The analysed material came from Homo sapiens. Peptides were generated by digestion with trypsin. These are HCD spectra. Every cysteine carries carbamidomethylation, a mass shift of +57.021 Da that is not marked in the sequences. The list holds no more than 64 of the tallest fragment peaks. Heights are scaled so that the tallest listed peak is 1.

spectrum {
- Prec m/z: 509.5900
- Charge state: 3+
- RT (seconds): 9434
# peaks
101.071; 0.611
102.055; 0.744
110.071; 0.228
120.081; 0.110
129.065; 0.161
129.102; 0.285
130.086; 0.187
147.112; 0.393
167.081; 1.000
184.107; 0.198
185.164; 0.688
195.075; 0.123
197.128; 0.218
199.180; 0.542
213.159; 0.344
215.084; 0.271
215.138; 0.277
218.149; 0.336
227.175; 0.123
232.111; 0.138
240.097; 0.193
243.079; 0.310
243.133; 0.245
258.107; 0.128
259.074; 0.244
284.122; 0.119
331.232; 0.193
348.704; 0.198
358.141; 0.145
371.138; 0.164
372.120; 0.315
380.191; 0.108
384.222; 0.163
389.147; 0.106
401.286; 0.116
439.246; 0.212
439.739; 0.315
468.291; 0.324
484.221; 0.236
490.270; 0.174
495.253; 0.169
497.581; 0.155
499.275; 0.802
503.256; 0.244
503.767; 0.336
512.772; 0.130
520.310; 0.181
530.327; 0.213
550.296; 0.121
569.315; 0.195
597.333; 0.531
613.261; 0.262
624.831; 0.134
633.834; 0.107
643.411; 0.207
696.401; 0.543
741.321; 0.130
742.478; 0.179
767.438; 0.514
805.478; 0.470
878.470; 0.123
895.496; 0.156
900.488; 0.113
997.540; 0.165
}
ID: QMELEQAVEHIAK picked at isotope +1 - probable
PTMs: none | Chemical formula: C65H108N18O22S | Cleavages seen: 11 of 12 | Species: Homo sapiens | Measured neutral mass: 1525.748 Da (M+1 peak)
Ions assigned: a1 = 101.071; E immonium = 102.055; H immonium = 110.071; y1-H2O = 129.102; y1-NH3 = 130.086; y1 = 147.112; int(EL-CO) = 215.138; y2 = 218.149; a2 = 232.111; int(EQ-H2O) = 240.097; b2-NH3 = 243.079; int(EL) = 243.133; int(EQ) = 258.107; y3 = 331.232; y6++ = 348.704; b3-H2O = 371.138; b3-NH3 = 372.120; int(EHI) = 380.191; y7++ = 384.222; b3 = 389.147; y8-H2O++ = 439.246; y8-NH3++ = 439.739; y4 = 468.291; b4-H2O = 484.221; precursor-H2O+++ = 503.256; y9-H2O++ = 503.767; y9++ = 512.772; y10++ = 569.315; y5 = 597.333; b5-H2O = 613.261; y11-H2O++ = 624.831; y11++ = 633.834; y6 = 696.401; b6-H2O = 741.321; y7 = 767.438; y8-NH3 = 878.470; y8 = 895.496